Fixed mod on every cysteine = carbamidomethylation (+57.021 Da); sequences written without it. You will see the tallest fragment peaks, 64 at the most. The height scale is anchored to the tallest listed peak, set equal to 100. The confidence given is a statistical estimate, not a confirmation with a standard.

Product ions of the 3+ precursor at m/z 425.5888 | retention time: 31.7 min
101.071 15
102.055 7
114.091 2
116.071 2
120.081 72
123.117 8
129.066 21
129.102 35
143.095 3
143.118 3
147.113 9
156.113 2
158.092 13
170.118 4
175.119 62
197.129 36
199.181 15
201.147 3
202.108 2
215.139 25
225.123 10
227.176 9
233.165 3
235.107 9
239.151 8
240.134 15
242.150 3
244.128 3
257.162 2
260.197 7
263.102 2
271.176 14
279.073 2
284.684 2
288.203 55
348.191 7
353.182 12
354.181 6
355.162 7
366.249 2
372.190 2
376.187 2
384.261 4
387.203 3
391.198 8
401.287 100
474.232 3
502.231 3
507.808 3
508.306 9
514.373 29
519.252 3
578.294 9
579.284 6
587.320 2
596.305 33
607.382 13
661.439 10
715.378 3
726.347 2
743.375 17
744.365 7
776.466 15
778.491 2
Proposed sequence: EIQKDFLLLR (0.99)
Calculated monoisotopic mass: 1273.7394 Da | Precursor mass error: +4.0 ppm | Explained intensity: 69% | Backbone bonds with an ion: 6 of 9 | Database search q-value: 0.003 | Organism: Homo sapiens | Precursor neutral mass: 1273.745 Da
Peak identities:
101.071 15 immonium Q
102.055 7 a1
114.091 2 ?
116.071 2 ?
120.081 72 immonium F
123.117 8 ?
129.066 21 ?
129.102 35 ?
143.095 3 ?
143.118 3 ?
147.113 9 ?
156.113 2 ?
158.092 13 y1-NH3
170.118 4 ?
175.119 62 y1
197.129 36 ?
199.181 15 int. LL-CO
201.147 3 y3++
202.108 2 ?
215.139 25 a2
225.123 10 b2-H2O
227.176 9 int. LL
233.165 3 ?
235.107 9 int. DF-CO
239.151 8 ?
240.134 15 ?
242.150 3 int. IQ
244.128 3 int. KD
257.162 2 int. QK
260.197 7 ?
263.102 2 int. DF
271.176 14 y2-NH3
279.073 2 ?
284.684 2 ?
288.203 55 y2
348.191 7 ?
353.182 12 b3-H2O
354.181 6 ?
355.162 7 ?
366.249 2 ?
372.190 2 b6-H2O++
376.187 2 int. DFL
384.261 4 y3-NH3
387.203 3 ?
391.198 8 int. KDF
401.287 100 y3
474.232 3 ?
502.231 3 ?
507.808 3 y8-H2O++
508.306 9 ?
514.373 29 y4
519.252 3 int. QKDF
578.294 9 ?
579.284 6 ?
587.320 2 ?
596.305 33 b5-H2O
607.382 13 ?
661.439 10 y5
715.378 3 ?
726.347 2 ?
743.375 17 b6-H2O
744.365 7 ?
776.466 15 y6
778.491 2 ?

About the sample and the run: In terms of species, the sample is from Homo sapiens. Protein cleavage by trypsin. How were the spectra acquired? On Q Exactive, using HCD.